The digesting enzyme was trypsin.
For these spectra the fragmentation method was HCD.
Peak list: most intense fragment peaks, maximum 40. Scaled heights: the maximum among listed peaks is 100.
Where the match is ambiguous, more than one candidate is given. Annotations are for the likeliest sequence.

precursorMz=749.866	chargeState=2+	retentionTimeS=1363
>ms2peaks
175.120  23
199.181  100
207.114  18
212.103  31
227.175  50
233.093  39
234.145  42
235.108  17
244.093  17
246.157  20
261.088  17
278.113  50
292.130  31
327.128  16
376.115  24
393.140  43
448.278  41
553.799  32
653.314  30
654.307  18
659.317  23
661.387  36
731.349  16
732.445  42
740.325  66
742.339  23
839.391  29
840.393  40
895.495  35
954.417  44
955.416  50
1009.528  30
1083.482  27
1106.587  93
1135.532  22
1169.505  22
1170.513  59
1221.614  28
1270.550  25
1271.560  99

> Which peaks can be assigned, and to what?
y2 +SK: 234.15
y4 +TI: 448.28
y6 +NV: 661.39
y8 +YA: 895.50
y9 +N: 1009.53
y10 +P: 1106.59
y10(2+): 553.80
y11 +D: 1221.61
b2 +YN: 278.11
b3 +D: 393.14
y12-H2O(2+): 659.32
b2-NH3: 261.09
b3-NH3: 376.12
internal NDP: 327.13

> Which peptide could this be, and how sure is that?
YNDPNYANVTISK (99%)
Probable second peptide in the scan: LLTSQDVSYDEAR (2+, m/z 748.87): y1 175.12, b2 227.18, y2 246.16, y6 740.33, y7 839.39, y8 954.42, y10 1169.51, y11 1270.55